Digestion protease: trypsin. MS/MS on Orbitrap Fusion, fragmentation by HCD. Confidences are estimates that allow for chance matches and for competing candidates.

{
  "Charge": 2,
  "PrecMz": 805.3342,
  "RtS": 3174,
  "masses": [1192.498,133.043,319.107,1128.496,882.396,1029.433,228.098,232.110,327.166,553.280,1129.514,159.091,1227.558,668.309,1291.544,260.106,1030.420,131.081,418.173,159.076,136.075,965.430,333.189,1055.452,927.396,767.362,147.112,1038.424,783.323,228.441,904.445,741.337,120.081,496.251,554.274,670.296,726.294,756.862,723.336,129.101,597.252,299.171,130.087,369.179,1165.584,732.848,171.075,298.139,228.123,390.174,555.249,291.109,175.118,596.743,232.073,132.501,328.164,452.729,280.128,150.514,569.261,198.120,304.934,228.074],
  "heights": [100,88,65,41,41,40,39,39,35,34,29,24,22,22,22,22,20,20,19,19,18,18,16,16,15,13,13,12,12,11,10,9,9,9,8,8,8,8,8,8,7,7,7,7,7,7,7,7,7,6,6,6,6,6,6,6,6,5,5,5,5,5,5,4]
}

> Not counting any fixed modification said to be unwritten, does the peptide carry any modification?
Yes: carbamidomethylation on C3 and oxidation on M6.

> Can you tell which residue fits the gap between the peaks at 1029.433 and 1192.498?
The interval measures 163.065 and matches tyrosine (Y), residue mass 163.063.

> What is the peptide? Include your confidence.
{"SAC[Carbamidomethyl]VYM[Oxidation]DVDGYWK": 0.99}

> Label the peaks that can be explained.
129.101 is y1-H2O | 130.087 is y1-NH3 | 131.081 is a2 | 133.043 is imm C(cam) | 136.075 is imm Y | 147.112 is y1 | 159.076 is b2 | 159.091 is imm W | 232.073 is int AC[Carbamidomethyl] | 232.110 is int C[Carbamidomethyl]V-CO | 260.106 is int C[Carbamidomethyl]V | 291.109 is a3 | 319.107 is b3 | 333.189 is y2 | 418.173 is b4 | 496.251 is y3 | 553.280 is y4 | 596.743 is y9^2+ | 668.309 is y5 | 726.294 is y11^2+ | 767.362 is y6 | 882.396 is y7 | 965.430 is y8-CH4SO | 1029.433 is y8 | 1128.496 is y9-CH4SO | 1192.498 is y9 | 1227.558 is y10-CH4SO | 1291.544 is y10

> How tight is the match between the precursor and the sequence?
Calc. m/z 805.3367, error -3.1 ppm.